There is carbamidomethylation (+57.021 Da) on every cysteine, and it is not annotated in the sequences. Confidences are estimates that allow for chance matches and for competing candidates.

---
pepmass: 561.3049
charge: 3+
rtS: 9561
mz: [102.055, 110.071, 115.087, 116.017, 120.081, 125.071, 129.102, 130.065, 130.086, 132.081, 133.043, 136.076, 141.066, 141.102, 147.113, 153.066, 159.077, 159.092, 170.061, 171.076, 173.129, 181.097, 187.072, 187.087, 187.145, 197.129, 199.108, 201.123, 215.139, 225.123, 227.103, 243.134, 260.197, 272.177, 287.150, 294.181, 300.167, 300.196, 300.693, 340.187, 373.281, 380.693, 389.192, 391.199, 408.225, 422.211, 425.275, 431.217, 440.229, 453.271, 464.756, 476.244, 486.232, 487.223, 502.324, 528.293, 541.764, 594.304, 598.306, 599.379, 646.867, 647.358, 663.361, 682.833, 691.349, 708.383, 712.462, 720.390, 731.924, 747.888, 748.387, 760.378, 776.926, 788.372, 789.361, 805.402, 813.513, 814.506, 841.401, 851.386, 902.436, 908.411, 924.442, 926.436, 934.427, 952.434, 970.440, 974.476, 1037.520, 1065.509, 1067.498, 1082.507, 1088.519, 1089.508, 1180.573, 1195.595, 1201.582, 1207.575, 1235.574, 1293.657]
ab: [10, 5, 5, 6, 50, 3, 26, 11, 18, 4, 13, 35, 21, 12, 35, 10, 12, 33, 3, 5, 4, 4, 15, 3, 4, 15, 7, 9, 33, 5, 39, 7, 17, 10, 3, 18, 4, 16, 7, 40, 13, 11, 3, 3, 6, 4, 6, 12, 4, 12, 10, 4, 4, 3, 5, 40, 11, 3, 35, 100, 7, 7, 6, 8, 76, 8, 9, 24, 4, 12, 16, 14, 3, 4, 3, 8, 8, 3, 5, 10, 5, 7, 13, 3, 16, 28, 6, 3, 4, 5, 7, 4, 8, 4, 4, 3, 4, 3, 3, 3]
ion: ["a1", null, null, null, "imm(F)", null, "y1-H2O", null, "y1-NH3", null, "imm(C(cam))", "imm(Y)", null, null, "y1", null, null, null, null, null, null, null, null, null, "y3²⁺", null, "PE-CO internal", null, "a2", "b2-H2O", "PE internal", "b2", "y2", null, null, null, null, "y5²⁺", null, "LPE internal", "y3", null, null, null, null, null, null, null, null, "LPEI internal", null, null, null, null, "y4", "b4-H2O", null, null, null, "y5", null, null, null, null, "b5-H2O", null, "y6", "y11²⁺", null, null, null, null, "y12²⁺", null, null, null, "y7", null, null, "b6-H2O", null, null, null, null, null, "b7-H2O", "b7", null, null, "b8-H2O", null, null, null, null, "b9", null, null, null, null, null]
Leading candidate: ELFRYCTLPEILK, 99%
Formula: C78H124N18O21S
Bond coverage: 9 of 12
Protein: Phytanoyl-CoA dioxygenase, peroxisomal (PHYH, O14832)
Location: 129-141
Organism: Homo sapiens
Precursor neutral mass: 1680.893 Da
Order not shown by the fragments: F3-C6

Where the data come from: In terms of species, the sample is from Homo sapiens. Experimental condition: method: Q Exactive, LC-MS/MS. Proteins were proteolysed with trypsin. Fragmentation: HCD.